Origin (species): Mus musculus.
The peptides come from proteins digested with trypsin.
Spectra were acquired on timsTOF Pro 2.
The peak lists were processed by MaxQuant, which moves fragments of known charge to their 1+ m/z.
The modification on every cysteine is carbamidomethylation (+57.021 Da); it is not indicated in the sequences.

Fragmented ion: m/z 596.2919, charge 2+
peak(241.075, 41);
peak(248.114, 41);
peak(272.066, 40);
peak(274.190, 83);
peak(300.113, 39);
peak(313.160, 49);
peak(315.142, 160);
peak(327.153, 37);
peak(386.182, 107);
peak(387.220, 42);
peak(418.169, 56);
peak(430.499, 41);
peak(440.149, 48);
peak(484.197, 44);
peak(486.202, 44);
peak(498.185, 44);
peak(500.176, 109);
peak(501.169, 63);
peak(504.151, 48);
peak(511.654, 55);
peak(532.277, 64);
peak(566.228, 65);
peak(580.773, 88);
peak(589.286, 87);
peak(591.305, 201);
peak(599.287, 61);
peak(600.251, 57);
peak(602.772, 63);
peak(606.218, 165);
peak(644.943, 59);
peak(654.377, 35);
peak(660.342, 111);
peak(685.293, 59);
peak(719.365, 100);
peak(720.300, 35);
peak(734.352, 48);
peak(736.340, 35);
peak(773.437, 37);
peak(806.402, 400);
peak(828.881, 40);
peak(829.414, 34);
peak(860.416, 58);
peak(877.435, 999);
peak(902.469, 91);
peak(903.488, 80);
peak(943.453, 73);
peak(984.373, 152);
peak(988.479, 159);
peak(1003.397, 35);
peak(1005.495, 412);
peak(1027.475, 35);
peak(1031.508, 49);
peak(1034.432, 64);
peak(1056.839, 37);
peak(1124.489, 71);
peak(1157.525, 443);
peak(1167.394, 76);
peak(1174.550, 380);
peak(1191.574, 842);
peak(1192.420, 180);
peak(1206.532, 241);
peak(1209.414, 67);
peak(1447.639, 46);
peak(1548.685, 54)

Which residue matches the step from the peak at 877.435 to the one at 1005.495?
It works out to 128.060, which fits glutamine (Q) (residue mass 128.059).

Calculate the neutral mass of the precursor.
Subtract 1.00728 from the m/z and multiply the result by 2: 1190.569 Da.

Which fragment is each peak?
274.190 [y2], 591.305 [y5], 719.365 [y6], 806.402 [y7], 877.435 [y8], 1005.495 [y9], 315.142 [b2], 386.182 [b3], 860.416 [y8-NH3], 988.479 [y9-NH3], 685.293 [b6-NH3], 1191.574 [precursor]

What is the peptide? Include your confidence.
WQASQTSEVR [0.99]

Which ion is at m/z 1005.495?
m/z 1005.495 is y9: the last 9 residues (QASQTSEVR), charge 1+.